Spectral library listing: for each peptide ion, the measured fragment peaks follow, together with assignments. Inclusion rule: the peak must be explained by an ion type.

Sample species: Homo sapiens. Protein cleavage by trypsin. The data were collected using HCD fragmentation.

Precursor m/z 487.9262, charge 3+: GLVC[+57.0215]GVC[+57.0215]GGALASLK
MZ 115.051 INT 5 (int GG)
MZ 129.103 INT 15 (y1-H2O+)
MZ 133.044 INT 87 (C(cam) immonium)
MZ 143.118 INT 75 (a2+)
MZ 147.113 INT 20 (y1+)
MZ 157.098 INT 4 (int GV)
MZ 171.113 INT 46 (b2+)
MZ 218.060 INT 17 (int C[+57.0215]G)
MZ 260.107 INT 16 (int VC[+57.0215])
MZ 260.198 INT 7 (y2+)
MZ 270.182 INT 5 (b3+)
MZ 275.081 INT 4 (int C[+57.0215]GG)
MZ 317.129 INT 17 (int VC[+57.0215]G)
MZ 347.230 INT 24 (y3+)
MZ 374.150 INT 4 (int GVC[+57.0215]G)
MZ 402.218 INT 5 (a4+)
MZ 416.197 INT 7 (int VC[+57.0215]GV)
MZ 418.267 INT 53 (y4+)
MZ 430.213 INT 6 (b4+)
MZ 438.736 INT 6 (y9++)
MZ 477.160 INT 4 (int C[+57.0215]GVC[+57.0215])
MZ 531.352 INT 34 (y5+)
MZ 558.309 INT 5 (a6+)
MZ 586.304 INT 19 (b6+)
MZ 602.390 INT 29 (y6+)
MZ 659.412 INT 38 (y7+)
MZ 716.433 INT 100 (y8+)
MZ 876.465 INT 49 (y9+)
MZ 1032.553 INT 12 (y11+)
Posterior probability: 99%

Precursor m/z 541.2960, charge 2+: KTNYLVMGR
MZ 101.108 INT 10 (a1+)
MZ 112.088 INT 9 (R-NH3 immonium)
MZ 136.077 INT 30 (Y immonium)
MZ 158.093 INT 11 (y1-NH3+)
MZ 175.120 INT 41 (y1+)
MZ 212.140 INT 8 (b2-H2O+)
MZ 215.115 INT 7 (y2-NH3+)
MZ 216.099 INT 12 (int TN)
MZ 232.141 INT 8 (y2+)
MZ 250.120 INT 8 (int NY-CO)
MZ 278.115 INT 6 (int NY)
MZ 327.168 INT 6 (b3-NH3+)
MZ 346.153 INT 8 (y3-NH3+)
MZ 363.182 INT 15 (y3+)
MZ 379.163 INT 8 (int TNY)
MZ 391.197 INT 10 (int NYL)
MZ 462.251 INT 37 (y4+)
MZ 532.297 INT 8 (precursor-H2O++)
MZ 532.788 INT 11 (precursor-NH3++)
MZ 575.335 INT 48 (y5+)
MZ 738.399 INT 37 (y6+)
MZ 835.420 INT 8 (y7-NH3+)
MZ 852.443 INT 89 (y7+)
MZ 935.482 INT 11 (y8-H2O+)
MZ 936.471 INT 9 (y8-NH3+)
MZ 953.490 INT 100 (y8+)
Posterior probability: 99%

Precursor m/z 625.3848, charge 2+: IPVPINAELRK
MZ 129.103 INT 3 (y1-H2O+)
MZ 147.113 INT 1 (y1+)
MZ 169.133 INT 12 (int PV-CO)
MZ 183.149 INT 14 (a2+)
MZ 197.128 INT 11 (int PV)
MZ 211.144 INT 37 (b2+)
MZ 310.212 INT 14 (b3+)
MZ 416.300 INT 4 (y3+)
MZ 470.782 INT 57 (y8++)
MZ 520.311 INT 5 (y9++)
MZ 545.338 INT 3 (y4+)
MZ 568.842 INT 10 (y10++)
MZ 616.373 INT 3 (y5+)
MZ 730.418 INT 13 (y6+)
MZ 843.509 INT 6 (y7+)
MZ 923.534 INT 3 (y8-NH3+)
MZ 940.556 INT 100 (y8+)
MZ 1039.624 INT 17 (y9+)
MZ 1136.675 INT 7 (y10+)
Posterior probability: 99%